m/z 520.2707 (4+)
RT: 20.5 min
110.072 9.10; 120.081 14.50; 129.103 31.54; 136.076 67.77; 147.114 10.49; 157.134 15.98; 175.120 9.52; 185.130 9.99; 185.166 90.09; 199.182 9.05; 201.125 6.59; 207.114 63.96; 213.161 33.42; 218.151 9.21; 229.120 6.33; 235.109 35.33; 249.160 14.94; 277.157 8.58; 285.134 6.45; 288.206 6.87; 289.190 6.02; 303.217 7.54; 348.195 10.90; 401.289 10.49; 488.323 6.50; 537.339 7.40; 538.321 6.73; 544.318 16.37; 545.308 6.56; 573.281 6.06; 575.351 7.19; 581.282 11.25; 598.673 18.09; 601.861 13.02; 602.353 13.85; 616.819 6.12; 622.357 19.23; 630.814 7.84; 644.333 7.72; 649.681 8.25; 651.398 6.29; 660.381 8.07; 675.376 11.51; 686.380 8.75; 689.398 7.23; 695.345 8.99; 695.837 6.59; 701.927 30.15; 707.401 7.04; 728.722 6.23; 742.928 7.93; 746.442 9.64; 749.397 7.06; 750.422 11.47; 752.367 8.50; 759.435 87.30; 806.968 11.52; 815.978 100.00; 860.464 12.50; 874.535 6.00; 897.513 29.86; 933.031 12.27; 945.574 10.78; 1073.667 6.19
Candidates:
- MISREMREQVENSSLIR (90%)
Modifications: none
Precursor mass error: +6.2 ppm
Cleavages seen: 9 of 16
Protein: Aminotransferase (DEACI_0575, A0A8S0WNT7)
Protein positions: 1-17
Neutral mass: 2077.054 Da
Ions assigned:
ion	m/z
y1	175.120
y2	288.206
y3	401.289
y4	488.323
y5	575.351
b9++	581.282
b10++	630.814
y16+++	649.681
y6	689.398
b11++	695.345
b12++	752.367
Likely co-fragmented peptide: VLAYLDTVEKAKSKEIAAK [z=4] - y1 147.114, b2 213.161, y2 218.151, y3 289.190, b6 675.376, y7 746.442, y8 874.535, y9 945.574

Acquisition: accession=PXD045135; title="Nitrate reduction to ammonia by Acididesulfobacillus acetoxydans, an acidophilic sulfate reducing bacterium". The sample material stems from Acididesulfobacillus acetoxydans. Sample conditions: strain: DSM 29876; material: cells; medium: anoxic basal medium with glycerol and yeast extract; time: mid-exponential phase; treatment: sulfate as electron acceptor (20 mM sulfate). Protein cleavage by trypsin. Instrument: Orbitrap Exploris 480 (fragmentation by HCD).